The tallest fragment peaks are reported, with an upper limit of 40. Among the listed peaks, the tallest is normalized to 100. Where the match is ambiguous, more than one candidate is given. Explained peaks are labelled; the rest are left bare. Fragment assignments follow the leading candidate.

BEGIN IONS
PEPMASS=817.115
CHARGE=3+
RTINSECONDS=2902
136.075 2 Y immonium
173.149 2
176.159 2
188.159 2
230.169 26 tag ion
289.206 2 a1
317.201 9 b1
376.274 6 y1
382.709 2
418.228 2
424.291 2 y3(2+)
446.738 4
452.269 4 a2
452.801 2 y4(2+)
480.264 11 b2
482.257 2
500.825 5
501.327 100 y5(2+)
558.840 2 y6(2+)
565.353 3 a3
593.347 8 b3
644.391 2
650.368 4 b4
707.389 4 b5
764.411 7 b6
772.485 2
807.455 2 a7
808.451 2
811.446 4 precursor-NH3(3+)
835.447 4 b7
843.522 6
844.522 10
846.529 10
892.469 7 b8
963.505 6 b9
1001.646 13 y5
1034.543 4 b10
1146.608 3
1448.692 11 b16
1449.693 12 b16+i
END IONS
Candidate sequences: {"(tmt)-SYLGGGAGAAGGGGADPGNK(tmt)K(tmt)": "almost certain"}
PTMs: a TMT 6/10/11-plex tag on the N-terminus, a TMT 6/10/11-plex tag on K20 and a TMT 6/10/11-plex tag on K21; Elemental formula: C97[13C]12H176N27[15N]3O33; Theoretical neutral mass: 2448.3330 Da; Cleavages seen: 15 of 20

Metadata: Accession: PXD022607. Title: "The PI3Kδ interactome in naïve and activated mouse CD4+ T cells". Sample species: Mus musculus. Sample details: material: CD4+ T cell blasts; extract: streptavidin affinity purification; mixed: p110δ-AviTag vs control pull-down, unstimulated vs TCR-stimulated. The digesting enzyme was trypsin. Spectra were recorded on Q Exactive Plus using HCD fragmentation.